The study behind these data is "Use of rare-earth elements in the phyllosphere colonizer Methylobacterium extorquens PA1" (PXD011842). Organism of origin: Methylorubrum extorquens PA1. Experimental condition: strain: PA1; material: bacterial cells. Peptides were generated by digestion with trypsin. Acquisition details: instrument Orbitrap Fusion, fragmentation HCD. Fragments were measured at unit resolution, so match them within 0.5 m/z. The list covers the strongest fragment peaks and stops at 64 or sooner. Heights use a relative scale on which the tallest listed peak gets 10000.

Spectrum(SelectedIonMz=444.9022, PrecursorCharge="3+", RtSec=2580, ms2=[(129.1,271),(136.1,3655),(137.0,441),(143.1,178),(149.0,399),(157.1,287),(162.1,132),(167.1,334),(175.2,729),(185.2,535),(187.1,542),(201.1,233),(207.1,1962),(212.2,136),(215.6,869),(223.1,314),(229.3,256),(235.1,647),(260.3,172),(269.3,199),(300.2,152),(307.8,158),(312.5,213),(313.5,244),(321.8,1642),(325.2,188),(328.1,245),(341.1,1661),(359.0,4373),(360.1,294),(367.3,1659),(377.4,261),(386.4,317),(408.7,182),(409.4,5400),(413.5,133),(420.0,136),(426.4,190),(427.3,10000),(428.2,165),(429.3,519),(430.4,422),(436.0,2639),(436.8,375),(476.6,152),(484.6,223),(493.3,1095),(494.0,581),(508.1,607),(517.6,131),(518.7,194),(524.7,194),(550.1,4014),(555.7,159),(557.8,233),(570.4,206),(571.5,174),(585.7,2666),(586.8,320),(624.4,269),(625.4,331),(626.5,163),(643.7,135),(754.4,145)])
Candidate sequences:
#1 YALDVEPDRVR | 0.99
Mods: none
Chemical formula: C58H93N17O19
Calculated monoisotopic mass: 1331.6834 Da
Bonds covered: 6 of 10
Ion assignments: 550.1 = y9^2+; 136.1 = imm. Y; 585.7 = y10^2+; 436.0 = y7^2+; 207.1 = a2; 367.3 = y9^3+; 321.8 = y5^2+; 493.3 = y8^2+; 175.2 = y1; 235.1 = b2; 157.1 = y1-H2O